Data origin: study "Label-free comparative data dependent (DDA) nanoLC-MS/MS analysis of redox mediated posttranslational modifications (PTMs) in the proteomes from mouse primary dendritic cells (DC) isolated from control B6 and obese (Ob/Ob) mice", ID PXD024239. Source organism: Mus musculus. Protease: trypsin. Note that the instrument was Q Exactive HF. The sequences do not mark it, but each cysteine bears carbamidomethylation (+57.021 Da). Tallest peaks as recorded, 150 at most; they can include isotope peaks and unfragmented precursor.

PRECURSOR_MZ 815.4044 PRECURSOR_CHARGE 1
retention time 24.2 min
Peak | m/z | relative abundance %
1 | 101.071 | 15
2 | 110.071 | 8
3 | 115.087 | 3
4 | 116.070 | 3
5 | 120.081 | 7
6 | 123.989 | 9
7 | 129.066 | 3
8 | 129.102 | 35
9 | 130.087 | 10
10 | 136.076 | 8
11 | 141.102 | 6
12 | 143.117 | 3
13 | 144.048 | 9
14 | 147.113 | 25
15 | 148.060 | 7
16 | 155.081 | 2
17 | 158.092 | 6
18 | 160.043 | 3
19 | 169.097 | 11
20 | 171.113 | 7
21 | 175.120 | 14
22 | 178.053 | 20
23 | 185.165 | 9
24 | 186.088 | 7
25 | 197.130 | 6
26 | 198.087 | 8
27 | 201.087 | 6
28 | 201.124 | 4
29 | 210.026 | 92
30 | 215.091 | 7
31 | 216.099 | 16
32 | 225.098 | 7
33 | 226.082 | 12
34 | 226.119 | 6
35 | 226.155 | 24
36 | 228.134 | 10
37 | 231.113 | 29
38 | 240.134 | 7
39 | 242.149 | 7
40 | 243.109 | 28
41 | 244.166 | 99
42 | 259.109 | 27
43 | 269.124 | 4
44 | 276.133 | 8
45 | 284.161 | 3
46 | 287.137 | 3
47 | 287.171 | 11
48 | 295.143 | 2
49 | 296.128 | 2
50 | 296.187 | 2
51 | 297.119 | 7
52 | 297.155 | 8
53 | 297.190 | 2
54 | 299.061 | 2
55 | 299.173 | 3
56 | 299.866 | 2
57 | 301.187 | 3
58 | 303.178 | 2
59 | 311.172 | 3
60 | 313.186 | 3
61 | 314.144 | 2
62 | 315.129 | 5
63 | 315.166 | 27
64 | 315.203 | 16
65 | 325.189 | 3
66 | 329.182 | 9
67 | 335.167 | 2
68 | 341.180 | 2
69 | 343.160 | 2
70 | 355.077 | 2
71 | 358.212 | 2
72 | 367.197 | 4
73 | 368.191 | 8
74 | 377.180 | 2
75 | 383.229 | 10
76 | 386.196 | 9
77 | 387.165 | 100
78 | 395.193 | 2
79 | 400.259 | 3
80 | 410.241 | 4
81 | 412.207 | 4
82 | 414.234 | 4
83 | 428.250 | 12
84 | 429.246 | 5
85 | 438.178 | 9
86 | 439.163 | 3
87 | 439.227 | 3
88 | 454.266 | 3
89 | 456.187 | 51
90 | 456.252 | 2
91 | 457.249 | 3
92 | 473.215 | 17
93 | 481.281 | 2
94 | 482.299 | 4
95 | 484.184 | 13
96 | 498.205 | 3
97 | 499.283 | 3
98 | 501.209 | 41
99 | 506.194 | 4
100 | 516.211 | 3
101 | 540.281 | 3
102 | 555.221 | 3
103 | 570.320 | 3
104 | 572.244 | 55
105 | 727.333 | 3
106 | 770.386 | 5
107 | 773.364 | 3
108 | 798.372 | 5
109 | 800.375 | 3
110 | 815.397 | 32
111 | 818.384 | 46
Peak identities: y1 +K 147.113; y2 +P 244.166; y3 +A 315.203; y4 +N 429.246; b2 +(pyro)-QF 259.109; b3 +Q 387.165; b4 +N 501.209; b5 +A 572.244; y1-H2O 129.102; y2-H2O 226.155; y3-H2O 297.190; y5-NH3 540.281; b4-NH3 484.184; b5-NH3 555.221; a2 231.113; a4 473.215; p-NH3 798.372; int. QNA 314.144; imm. Q 101.071; imm. F 120.081
Top hit: (pyro)-QFQNAPK
ID confidence: 0.99
Could also be: none
Modified residues: cyclisation to pyroglutamate on the N-terminus
Formula: C37H54N10O11
Precursor mass error: -0.3 ppm
Explained intensity: 42%
Bonds covered: 5 of 6
From protein: Copine-3 (Cpne3, Q8BT60)
Neutral mass: 814.397 Da
Order not shown by the fragments: Q1-F2